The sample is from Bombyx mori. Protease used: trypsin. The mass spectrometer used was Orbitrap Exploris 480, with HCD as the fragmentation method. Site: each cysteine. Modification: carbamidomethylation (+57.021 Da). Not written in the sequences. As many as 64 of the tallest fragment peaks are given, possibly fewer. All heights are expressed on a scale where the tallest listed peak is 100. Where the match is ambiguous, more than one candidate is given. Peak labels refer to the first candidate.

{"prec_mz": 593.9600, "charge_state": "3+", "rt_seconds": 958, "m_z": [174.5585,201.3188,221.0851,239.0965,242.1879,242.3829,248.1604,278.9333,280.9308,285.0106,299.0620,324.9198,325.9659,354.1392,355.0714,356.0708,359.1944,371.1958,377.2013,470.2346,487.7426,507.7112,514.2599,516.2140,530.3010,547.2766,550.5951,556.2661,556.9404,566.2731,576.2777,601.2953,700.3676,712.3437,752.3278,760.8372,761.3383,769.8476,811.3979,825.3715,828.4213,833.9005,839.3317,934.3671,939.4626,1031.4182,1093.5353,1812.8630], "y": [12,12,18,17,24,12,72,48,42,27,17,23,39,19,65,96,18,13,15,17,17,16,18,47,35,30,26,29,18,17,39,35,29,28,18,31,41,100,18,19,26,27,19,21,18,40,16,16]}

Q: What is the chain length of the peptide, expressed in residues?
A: The peptide is 15 residues long.

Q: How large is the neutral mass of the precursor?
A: The calculation (m/z − 1.00728) × 3 returns 1778.858 Da.

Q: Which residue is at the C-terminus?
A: K (lysine).

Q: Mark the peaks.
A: y2 +TK (248.1604) | y3 +E (377.2013) | y4 +H (514.2599) | y5 +S (601.2953) | y6 +V (700.3676) | y7 +Q (828.4213) | y9 +HQ (1093.5353) | y9^2 (547.2766) | y12^2 +NTD (712.3437) | y13^2 +D (769.8476) | y14^2 +K (833.9005) | y14^3 (556.2661) | b2 +LK (242.1879) | y3-H2O (359.1944) | y7-NH3 (811.3979) | y8-NH3 (939.4626) | y8-NH3^2 (470.2346) | y13-H2O^2 (760.8372) | y13-NH3^2 (761.3383) | y14-NH3^2 (825.3715) | int TDH (354.1392)

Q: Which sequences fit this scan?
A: LKDNTDHQQVSHETK
Confidence in the match: high, 99%
Also possible: none